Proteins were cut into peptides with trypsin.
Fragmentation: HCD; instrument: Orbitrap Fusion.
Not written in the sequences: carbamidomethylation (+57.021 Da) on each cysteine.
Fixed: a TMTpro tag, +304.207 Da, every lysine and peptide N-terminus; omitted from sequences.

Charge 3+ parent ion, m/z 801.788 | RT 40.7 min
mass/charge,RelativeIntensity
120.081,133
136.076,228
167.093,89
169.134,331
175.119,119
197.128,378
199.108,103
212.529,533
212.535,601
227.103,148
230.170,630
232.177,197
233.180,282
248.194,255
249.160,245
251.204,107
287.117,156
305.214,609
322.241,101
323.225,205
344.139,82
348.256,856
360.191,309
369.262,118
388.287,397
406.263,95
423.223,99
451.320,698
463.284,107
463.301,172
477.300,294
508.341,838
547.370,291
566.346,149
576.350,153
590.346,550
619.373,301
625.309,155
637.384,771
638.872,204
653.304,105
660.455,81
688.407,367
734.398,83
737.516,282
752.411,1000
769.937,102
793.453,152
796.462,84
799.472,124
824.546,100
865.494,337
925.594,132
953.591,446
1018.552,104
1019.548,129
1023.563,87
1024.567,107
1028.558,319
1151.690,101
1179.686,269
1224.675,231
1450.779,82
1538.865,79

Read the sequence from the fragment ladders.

The precursor appears at m/z 801.788 with charge 3+; its neutral mass is 2402.342 Da.

With water plus a proton (19.018) as the starting point, the y ladder from the C-terminus reads:
y1 451.320: +432.302 = K(+304.21)
y2 508.341: +57.021 = G
y3 637.384: +129.043 = E
y4 752.411: +115.027 = D
y5 865.494: +113.083 = L/I
y6 1028.558: +163.064 = Y
y8 1224.675: +196.117 = a gap consistent with P + V
y10 1450.779: +226.104 = a gap consistent with E + P
MH+ exceeds the last y ion by 952.57, corresponding to a gap, left open

For the b series, read from the N-terminus and start from a proton (1.007):
b1 737.516: +736.509 = K(+304.21) with the terminal +304.21
b2 824.546: +87.030 = S
b3 953.591: +129.045 = E
b5 1179.686: +226.095 = a gap consistent with E + P
b? 1538.865: +359.179 = a gap, left open

So far the sequence reads KSE<226.095><196.117>YLDEGK, with masses in place of the unread parts. Leu and Ile weigh the same, so both are written L.

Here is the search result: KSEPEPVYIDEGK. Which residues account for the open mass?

226.095: PE, 226.095 by calculation
196.117: PV, 196.121 by calculation
Whole peptide: calculated 2402.351 Da, measured 2402.342.

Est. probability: 99%
Peak identities:
y4: 752.411
y2: 508.341
y3: 637.384
y1: 451.320
tag ion: 305.214
b5++: 590.346
b3: 953.591
internal-PV: 197.128
b7++: 688.407
y5: 865.494
internal-PV-CO: 169.134
y6: 1028.558
internal-PVY: 360.191
y3-H2O: 619.373
b3++: 477.300
b1: 737.516
b5: 1179.686
y8: 1224.675
immonium Y: 136.076
b6++: 638.872
internal-EP: 227.103
a3: 925.594
b1++: 369.262
internal-EP-CO: 199.108
b8++: 769.937
a5: 1151.690
b2: 824.546
internal-PEPV: 423.223
y4-H2O: 734.398
y10: 1450.779
b8: 1538.865